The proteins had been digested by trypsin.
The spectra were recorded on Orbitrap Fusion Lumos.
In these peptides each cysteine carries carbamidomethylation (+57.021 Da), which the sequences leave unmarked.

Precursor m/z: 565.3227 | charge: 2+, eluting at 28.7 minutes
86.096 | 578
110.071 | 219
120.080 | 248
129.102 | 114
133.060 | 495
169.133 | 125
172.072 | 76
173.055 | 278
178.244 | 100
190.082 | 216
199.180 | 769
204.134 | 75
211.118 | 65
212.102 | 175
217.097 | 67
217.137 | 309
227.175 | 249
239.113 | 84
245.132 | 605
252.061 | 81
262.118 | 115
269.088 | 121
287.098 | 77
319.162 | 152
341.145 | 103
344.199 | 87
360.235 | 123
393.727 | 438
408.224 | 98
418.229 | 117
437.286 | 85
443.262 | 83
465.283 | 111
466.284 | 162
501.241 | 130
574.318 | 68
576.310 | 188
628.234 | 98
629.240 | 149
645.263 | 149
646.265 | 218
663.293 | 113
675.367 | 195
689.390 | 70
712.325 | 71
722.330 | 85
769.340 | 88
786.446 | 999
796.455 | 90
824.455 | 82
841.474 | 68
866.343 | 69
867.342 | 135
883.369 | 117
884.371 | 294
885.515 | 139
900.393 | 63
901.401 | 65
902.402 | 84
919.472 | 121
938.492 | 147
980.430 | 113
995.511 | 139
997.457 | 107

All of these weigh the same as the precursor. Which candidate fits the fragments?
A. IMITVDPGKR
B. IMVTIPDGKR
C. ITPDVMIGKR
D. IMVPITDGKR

D, sequence IMVPITDGKR. Matched b and y ion counts: 4 for A, 7 for B, 1 for C and 9 for D.

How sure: very high
Interpreted peaks: {"y7": 786.446, "b2": 245.132, "imm L/I": 86.096, "y7^2": 393.727, "a2": 217.137, "y5": 576.310, "y8": 885.515, "y3": 360.235, "b3": 344.199, "y8^2": 443.262, "y6": 689.390}